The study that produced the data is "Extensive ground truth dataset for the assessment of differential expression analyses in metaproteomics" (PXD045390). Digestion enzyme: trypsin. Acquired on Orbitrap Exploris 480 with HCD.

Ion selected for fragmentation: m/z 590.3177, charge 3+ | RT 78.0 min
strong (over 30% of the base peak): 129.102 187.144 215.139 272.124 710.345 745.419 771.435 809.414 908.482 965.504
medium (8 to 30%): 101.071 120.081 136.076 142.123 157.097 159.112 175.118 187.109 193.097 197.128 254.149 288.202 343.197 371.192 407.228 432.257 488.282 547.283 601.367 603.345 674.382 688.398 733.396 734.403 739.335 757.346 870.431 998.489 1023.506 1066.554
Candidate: ELDRDQIQPASLDLR
Confidence: 0.90
Modifications: none | Molecular formula: C74H125N23O27 | Calculated monoisotopic mass: 1767.9115 Da | Mass error: +11.1 ppm | Bonds covered: 7 of 14 | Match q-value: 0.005 | Neutral mass: 1767.931 Da | Order not fixed by the main ion series: E1-Q6, S11-D13
Explained peaks: 101.07: imm. Q; 175.12: y1; 215.14: a2; 288.20: y2; 603.35: y5; 674.38: y6; 739.34: b6-H2O; 757.35: b6; 771.44: y7; 870.43: b7; 998.49: b8
Likely also present: GVDVVYDSIGR, 2+, precursor 590.31. Ions: 157.10: b2; 272.12: b3; 371.19: b4; 432.26: y4; 547.28: y5; 710.35: y6; 809.41: y7; 908.48: y8; 1023.51: y9